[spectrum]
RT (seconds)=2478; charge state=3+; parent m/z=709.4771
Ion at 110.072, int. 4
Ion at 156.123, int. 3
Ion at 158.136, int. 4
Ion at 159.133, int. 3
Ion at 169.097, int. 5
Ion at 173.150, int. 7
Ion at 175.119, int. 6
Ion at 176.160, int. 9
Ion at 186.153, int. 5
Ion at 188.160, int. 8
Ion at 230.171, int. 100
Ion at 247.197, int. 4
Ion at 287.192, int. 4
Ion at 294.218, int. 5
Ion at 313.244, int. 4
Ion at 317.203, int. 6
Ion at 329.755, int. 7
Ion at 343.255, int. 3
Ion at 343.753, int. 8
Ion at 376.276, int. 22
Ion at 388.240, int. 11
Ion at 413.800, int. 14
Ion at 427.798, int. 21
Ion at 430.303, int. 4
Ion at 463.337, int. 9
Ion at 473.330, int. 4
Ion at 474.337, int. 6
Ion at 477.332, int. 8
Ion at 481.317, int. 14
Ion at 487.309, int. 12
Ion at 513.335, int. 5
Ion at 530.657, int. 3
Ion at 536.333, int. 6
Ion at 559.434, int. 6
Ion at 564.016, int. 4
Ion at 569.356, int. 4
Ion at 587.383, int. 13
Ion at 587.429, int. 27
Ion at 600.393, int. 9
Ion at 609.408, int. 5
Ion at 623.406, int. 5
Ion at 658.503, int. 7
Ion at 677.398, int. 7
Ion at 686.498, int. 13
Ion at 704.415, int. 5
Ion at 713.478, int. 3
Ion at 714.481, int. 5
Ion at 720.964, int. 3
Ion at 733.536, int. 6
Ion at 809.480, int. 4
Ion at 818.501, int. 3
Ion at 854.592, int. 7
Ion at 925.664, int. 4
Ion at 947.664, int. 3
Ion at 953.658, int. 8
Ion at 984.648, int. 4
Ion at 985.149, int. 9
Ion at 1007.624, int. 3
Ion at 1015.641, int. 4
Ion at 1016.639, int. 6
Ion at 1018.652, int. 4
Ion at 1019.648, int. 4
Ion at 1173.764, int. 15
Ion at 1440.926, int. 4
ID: [TMT6plex]-K[TMT6plex]VPAVPETLK[TMT6plex]K[TMT6plex] (prob. 99%)
Formula: C88[13C]16H180N18[15N]4O23 | Calculated mass: 2125.4010 Da | Precursor mass error: +4.0 ppm | Intensity explained: 53% | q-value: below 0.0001 | Protein match: Large ribosomal subunit protein uL30 (Rpl7, P14148) | Residues: 32-42
Fragment annotation: 376.276 y1; 733.536 y2; 947.664 y4; 474.337 y4^2+; 1173.764 y6; 587.383 y6^2+; 1440.926 y9; 720.964 y9^2+; 587.429 b1; 294.218 b1^2+; 686.498 b2; 343.753 b2^2+; 854.592 b4; 427.798 b4^2+; 953.658 b5; 477.332 b5^2+; 559.434 a1; 658.503 a2; 925.664 a5; 230.171 cleaved tag

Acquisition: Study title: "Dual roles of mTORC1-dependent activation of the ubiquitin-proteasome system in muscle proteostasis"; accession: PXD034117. Sample species: Mus musculus. Sample details: material: skeletal muscle. The peptides result from digestion with trypsin. Instrument = Q Exactive HF.